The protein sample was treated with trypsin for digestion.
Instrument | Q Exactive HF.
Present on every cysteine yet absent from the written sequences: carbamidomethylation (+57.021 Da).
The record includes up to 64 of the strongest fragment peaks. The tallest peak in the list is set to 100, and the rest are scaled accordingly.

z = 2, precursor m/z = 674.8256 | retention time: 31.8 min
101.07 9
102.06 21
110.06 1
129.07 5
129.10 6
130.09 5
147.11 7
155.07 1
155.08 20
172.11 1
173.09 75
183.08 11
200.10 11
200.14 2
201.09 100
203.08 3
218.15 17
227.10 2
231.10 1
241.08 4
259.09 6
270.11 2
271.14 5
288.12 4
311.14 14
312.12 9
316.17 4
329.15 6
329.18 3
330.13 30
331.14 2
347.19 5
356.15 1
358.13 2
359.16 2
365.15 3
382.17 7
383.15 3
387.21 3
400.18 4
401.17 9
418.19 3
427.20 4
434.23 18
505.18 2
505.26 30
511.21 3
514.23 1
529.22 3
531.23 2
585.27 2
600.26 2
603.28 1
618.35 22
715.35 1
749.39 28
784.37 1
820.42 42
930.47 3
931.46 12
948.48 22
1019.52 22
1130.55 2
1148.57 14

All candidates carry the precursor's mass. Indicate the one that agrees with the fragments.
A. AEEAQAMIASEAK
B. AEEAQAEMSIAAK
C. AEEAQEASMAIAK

It is A, AEEAQAMIASEAK.

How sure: confident, 99%
Annotation: y1 at 147.11, y2 at 218.15, y3 at 347.19, y4 at 434.23, y5 at 505.26, y6 at 618.35, y7 at 749.39, y8 at 820.42, y9 at 948.48, y10 at 1019.52, y11 at 1148.57, b2 at 201.09, b3 at 330.13, b4 at 401.17, b5 at 529.22, b6 at 600.26, y1-H2O at 129.10, y1-NH3 at 130.09, y2-H2O at 200.14, y3-H2O at 329.18, y9-H2O at 930.47, y9-NH3 at 931.46, y11-H2O at 1130.55, b2-H2O at 183.08, b3-H2O at 312.12, b4-H2O at 383.15, b5-H2O at 511.21, a2 at 173.09, int(AQ-CO) at 172.11, int(AQ) at 200.10, int(AM) at 203.08, int(EE-CO) at 231.10, int(EE-H2O) at 241.08, int(EE) at 259.09, int(ASE-H2O) at 270.11, int(AQA) at 271.14, int(ASE) at 288.12, int(EAQ-H2O) at 311.14, int(AMI) at 316.17, int(EAQ) at 329.15, int(QAM) at 331.14, int(ASEA) at 359.16, int(AMIA) at 387.21, int(EAQA) at 400.18, imm Q at 101.07, imm E at 102.06